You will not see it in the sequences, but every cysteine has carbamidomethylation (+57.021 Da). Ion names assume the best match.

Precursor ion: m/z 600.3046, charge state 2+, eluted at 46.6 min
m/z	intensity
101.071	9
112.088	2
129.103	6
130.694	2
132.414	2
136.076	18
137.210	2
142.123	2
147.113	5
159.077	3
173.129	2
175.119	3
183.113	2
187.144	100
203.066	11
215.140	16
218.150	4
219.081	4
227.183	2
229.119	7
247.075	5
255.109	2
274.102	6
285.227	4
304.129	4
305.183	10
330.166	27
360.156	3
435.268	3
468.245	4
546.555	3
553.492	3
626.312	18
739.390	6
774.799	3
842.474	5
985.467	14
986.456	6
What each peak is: 147.113 [y1 +K]; 218.150 [y2 +A]; 305.183 [y3 +S]; 468.245 [y4 +Y]; 626.312 [y6 +GT]; 739.390 [y7 +I]; 985.467 [y9 +DM]; 215.140 [b2 +TL]; 330.166 [b3 +D]; 129.103 [y1-H2O]; 187.144 [a2]; 159.077 [int(GT)]; 219.081 [int(DM-CO)]; 229.119 [int(LD)]; 247.075 [int(DM)]; 360.156 [int(LDM)]; 136.076 [immonium Y]
Peptide call: TLDMIGTYSAK, firm
PTMs: none
Formula: C52H86N12O18S
Theoretical neutral mass: 1198.5904 Da
Matched intensity: 76%
Bond coverage: 8 of 10
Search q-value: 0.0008
Source protein: Lipoprotein (HMPREF9195_00177, A0AA87TG25)
Residues: 122-132
Stretches of unproven order: T1-L2, G6-T7

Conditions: Experimental condition: material: cell pellet. enzyme=trypsin. Note that the instrument was Q Exactive.